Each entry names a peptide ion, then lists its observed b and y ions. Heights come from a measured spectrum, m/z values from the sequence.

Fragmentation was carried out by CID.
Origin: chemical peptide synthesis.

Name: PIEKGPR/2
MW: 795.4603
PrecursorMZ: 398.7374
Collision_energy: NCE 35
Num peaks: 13
175.119 40 y_1
211.144 220 b_2
263.155 50 b_5++
272.172 30 y_2
293.669 10 y_5++
329.193 310 y_3
340.187 160 b_3
350.211 100 y_6++
457.288 300 y_4
468.282 70 b_4
525.303 10 b_5
586.331 999 y_5
699.415 130 y_6

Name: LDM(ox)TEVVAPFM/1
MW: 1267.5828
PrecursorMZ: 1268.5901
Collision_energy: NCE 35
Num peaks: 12
394.180 10 y_3
465.217 30 y_4
477.201 20 b_4
564.285 10 y_5
606.244 20 b_5
663.353 30 y_6
705.312 110 b_6
804.381 240 b_7
875.418 999 b_8
972.471 40 b_9
1040.479 10 y_9
1119.539 250 b_10

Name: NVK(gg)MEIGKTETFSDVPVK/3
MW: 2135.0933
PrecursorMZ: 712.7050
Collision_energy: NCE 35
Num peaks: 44
214.119 50 b_2
221.655 10 y_4++
228.632 10 b_3++
246.181 10 y_2
279.168 10 y_5++
343.234 280 y_3
358.673 30 b_5++
396.219 30 y_7++
442.302 500 y_4
443.726 110 b_7++
446.742 40 y_8++
456.257 250 b_3
507.774 60 b_8++
511.264 30 y_9++
557.329 140 y_5
558.297 120 b_9++
561.787 50 y_10++
587.297 120 b_4
622.819 400 b_10++
625.835 110 y_11++
644.361 340 y_6
654.346 370 y_12++
673.343 240 b_11++
716.340 10 b_5
746.877 210 b_12++
775.409 300 y_14++
790.393 140 b_13++
791.430 420 y_7
829.424 210 b_6
840.929 739 y_15++
847.906 430 b_14++
886.445 60 b_7
892.477 549 y_8
897.441 270 b_15++
945.967 30 b_16++
961.998 999 y_16++
995.501 120 b_17++
1011.532 60 y_17++
1014.540 90 b_8
1021.520 140 y_9
1115.588 20 b_9
1122.568 160 y_10
1244.630 40 b_10
1250.663 10 y_11

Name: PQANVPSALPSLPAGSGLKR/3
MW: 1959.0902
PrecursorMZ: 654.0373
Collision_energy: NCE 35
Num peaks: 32
226.119 60 b_2
280.679 60 y_5++
297.156 40 b_3
393.235 220 y_8++
411.199 40 b_4
449.777 50 y_9++
473.319 20 y_4
493.293 110 y_10++
510.267 270 b_5
541.819 300 y_11++
560.352 30 y_5
598.362 50 y_12++
607.320 20 b_6
617.373 60 y_6
633.880 30 y_13++
677.396 40 y_14++
688.410 40 y_7
694.352 30 b_7
725.922 999 y_15++
765.389 110 b_8
775.457 80 y_16++
785.463 589 y_8
832.478 130 y_17++
867.997 519 y_18++
878.473 230 b_9
893.497 90 b_19++
898.547 20 y_9
932.026 60 y_19++
985.579 30 y_10
1062.558 40 b_11
1082.632 200 y_11
1175.642 50 b_12

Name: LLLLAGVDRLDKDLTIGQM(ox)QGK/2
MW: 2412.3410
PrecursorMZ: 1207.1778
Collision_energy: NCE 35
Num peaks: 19
664.308 222 y_6
777.392 166 y_7
795.497 55 b_8
809.933 55 y_14++
878.440 111 y_8
951.599 55 b_9
991.524 500 y_9
1064.683 111 b_10
1106.551 278 y_10
1134.125 166 b_21++
1179.710 999 b_11
1234.646 389 y_11
1307.805 222 b_12
1422.832 721 b_13
1535.916 222 b_14
1618.858 278 y_14
1636.963 55 b_15
1750.047 389 b_16
1935.127 111 b_18

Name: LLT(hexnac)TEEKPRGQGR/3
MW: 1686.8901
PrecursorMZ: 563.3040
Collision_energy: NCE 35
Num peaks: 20
175.119 10 y_1
209.114 20 y_4++
227.175 120 b_2
335.691 50 y_6++
399.738 999 y_7++
417.220 30 y_4
464.260 320 y_8++
509.769 40 b_7++
528.781 60 y_9++
531.302 410 b_3
558.295 10 b_8++
579.305 430 y_10++
632.350 20 b_4
636.346 20 b_9++
664.856 20 b_10++
670.374 60 y_6
731.368 280 y_11++
798.469 70 y_7
890.435 50 b_6
927.512 20 y_8